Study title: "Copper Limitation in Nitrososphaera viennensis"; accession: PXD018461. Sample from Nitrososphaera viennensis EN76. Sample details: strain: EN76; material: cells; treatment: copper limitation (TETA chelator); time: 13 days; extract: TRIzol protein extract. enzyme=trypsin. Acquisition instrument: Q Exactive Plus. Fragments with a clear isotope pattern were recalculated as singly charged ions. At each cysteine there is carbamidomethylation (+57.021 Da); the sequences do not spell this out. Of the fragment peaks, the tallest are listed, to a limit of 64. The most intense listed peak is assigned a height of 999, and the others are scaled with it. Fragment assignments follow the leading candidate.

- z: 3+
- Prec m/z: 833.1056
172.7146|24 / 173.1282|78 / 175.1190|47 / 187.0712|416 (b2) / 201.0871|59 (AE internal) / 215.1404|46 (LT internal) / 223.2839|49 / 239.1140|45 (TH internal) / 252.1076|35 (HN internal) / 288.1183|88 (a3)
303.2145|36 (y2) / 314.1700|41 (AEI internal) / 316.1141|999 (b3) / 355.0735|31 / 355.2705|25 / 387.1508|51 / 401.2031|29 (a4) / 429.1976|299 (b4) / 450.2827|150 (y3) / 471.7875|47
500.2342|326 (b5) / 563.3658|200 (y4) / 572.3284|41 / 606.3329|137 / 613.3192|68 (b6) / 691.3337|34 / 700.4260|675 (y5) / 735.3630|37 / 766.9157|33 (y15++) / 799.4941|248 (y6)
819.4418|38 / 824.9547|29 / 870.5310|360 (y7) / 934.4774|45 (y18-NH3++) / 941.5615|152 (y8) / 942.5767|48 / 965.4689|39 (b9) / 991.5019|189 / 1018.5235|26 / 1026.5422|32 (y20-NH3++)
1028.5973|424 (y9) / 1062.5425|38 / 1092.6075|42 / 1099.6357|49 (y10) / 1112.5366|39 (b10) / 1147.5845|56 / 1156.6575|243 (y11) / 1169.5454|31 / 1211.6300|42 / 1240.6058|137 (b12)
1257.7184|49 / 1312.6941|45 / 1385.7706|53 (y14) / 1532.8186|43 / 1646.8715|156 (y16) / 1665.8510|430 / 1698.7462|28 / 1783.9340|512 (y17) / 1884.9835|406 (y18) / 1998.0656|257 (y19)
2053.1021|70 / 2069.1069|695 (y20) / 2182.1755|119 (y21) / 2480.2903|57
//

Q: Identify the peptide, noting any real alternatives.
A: DAEIALTHNFGATGASAAVHLFRK, 99%

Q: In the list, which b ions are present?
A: b2, b3, b4, b5, b6, b9, b10 and b12.